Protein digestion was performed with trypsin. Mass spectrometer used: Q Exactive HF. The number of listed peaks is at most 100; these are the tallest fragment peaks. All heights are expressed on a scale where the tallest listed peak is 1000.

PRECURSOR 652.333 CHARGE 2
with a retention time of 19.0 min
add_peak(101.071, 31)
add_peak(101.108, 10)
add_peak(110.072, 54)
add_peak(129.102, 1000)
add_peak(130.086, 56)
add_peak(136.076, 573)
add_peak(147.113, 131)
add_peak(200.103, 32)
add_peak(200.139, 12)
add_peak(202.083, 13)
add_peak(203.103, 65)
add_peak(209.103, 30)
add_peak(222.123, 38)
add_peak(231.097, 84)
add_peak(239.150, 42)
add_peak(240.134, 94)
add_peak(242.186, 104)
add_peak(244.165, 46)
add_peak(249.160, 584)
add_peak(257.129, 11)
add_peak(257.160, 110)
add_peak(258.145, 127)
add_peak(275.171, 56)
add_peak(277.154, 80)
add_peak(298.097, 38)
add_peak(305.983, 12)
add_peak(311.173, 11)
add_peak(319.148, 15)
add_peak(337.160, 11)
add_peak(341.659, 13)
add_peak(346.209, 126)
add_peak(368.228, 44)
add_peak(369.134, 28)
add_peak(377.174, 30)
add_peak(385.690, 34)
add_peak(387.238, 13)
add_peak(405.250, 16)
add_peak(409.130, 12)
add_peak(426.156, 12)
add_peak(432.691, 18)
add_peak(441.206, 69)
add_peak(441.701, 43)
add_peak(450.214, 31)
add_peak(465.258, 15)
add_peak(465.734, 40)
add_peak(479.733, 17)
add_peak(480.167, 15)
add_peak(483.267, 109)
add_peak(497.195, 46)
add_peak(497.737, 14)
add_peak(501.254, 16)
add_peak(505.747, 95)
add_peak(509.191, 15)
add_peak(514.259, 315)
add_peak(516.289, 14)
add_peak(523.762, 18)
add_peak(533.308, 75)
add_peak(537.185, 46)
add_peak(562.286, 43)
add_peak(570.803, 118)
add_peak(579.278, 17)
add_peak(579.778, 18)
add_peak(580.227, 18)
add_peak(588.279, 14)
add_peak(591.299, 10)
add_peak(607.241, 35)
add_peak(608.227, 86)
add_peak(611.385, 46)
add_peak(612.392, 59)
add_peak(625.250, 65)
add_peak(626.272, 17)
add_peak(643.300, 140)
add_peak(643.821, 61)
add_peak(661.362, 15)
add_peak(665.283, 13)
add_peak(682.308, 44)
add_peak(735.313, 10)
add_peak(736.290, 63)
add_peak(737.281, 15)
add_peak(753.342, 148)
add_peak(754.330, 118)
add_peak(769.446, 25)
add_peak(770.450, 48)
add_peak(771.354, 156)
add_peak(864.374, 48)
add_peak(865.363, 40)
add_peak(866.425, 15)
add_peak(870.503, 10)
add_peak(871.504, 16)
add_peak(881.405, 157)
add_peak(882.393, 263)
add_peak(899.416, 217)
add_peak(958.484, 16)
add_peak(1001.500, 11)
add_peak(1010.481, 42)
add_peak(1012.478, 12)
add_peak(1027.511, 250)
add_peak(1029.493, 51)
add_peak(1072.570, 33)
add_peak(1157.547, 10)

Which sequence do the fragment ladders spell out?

Precursor neutral mass is 1302.651 Da (m/z 652.333, charge state 2+).

Stepping through the y ions from the C-terminus, beginning from water plus a proton (19.018):
y1 147.113: +128.095 = K
y2 275.171: +128.058 = Q
y3 346.209: +71.038 = A
y4 483.267: +137.058 = H
y5 643.300: +160.033 = C(+57.02)
y6 771.354: +128.054 = Q
y7 899.416: +128.062 = Q
y8 1027.511: +128.095 = K
Subtract the last y ion from the whole peptide (MH+): 276.15 = a gap that fits L/I + Y (order open)

The b series goes from the N-terminus, and its starting value is a proton (1.007):
b2 277.154: +276.147 = a gap that fits L/I + Y (order open)
b3 405.250: +128.096 = K
b4 533.308: +128.058 = Q
b5 661.362: +128.054 = Q
b? 1029.493: +368.131 = a gap (residues unknown)
b? 1157.547: +128.054 = Q
The last b ion falls 128.10 short of MH+ minus water, which corresponds to K

So far the sequence reads [gap 276.147]KQQC[Carbamidomethyl]HAQK, with masses in place of the unread parts.

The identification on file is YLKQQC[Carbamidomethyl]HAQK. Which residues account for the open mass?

276.147 Da is YL, whose residues add up to 276.147.
Peptide mass: 1302.650 Da (calculated).

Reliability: secure
Peak identities: 101.071 Imm-Q, 101.108 Imm-K, 110.072 Imm-H, 129.102 y1-H2O, 130.086 y1-NH3, 136.076 Imm-Y, 147.113 y1, 200.103 internal-AQ, 209.103 internal-HA, 242.186 internal-LK, 249.160 a2, 257.160 y2-H2O, 258.145 y2-NH3, 275.171 y2, 277.154 b2, 298.097 internal-C[Carbamidomethyl]H, 337.160 internal-HAQ, 346.209 y3, 369.134 internal-C[Carbamidomethyl]HA, 387.238 b3-H2O, 405.250 b3, 426.156 internal-QC[Carbamidomethyl]H, 441.701 y7-NH3^2, 450.214 y7^2, 465.258 y4-H2O, 479.733 b7^2, 483.267 y4, 497.195 internal-QC[Carbamidomethyl]HA, 505.747 y8-NH3^2, 514.259 y8^2, 533.308 b4, 562.286 y9-NH3^2, 570.803 y9^2, 579.278 b9^2, 579.778 b9^2 iso1, 626.272 y5-NH3, 643.300 y5, 643.821 precursor-NH3^2, 661.362 b5, 754.330 y6-NH3, 771.354 y6, 882.393 y7-NH3, 899.416 y7, 1001.500 a8, 1010.481 y8-NH3, 1027.511 y8, 1029.493 b8, 1157.547 b9